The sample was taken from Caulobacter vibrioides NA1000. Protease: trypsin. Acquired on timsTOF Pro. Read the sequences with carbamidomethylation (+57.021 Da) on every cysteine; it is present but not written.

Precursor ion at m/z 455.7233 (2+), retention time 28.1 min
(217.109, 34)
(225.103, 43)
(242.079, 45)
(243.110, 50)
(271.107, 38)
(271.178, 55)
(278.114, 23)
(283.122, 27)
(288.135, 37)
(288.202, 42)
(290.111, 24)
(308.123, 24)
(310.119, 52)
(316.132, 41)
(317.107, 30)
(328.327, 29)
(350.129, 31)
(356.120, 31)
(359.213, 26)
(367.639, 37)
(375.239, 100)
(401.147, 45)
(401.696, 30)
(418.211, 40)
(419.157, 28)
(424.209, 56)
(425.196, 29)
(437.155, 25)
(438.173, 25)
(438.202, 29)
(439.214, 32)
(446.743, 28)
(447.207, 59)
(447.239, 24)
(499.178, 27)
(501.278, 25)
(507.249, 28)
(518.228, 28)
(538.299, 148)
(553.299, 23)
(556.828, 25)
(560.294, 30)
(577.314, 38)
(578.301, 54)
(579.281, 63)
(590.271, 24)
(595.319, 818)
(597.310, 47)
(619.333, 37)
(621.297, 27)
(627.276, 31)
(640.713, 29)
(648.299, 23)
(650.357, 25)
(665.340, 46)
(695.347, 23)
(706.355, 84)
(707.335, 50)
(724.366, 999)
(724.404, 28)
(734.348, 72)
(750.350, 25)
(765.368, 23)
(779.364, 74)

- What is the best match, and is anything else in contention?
  WEGYSIR
Estimated probability: 0.99

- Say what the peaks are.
  y2-NH3+ at 271.178; a2+ at 288.135; y2+ at 288.202; internal GYS at 308.123; b2+ at 316.132; y3+ at 375.239; p-NH3++ at 447.207; y4+ at 538.299; y5-H2O+ at 577.314; y5-NH3+ at 578.301; y5+ at 595.319; y6-H2O+ at 706.355; y6-NH3+ at 707.335; y6+ at 724.366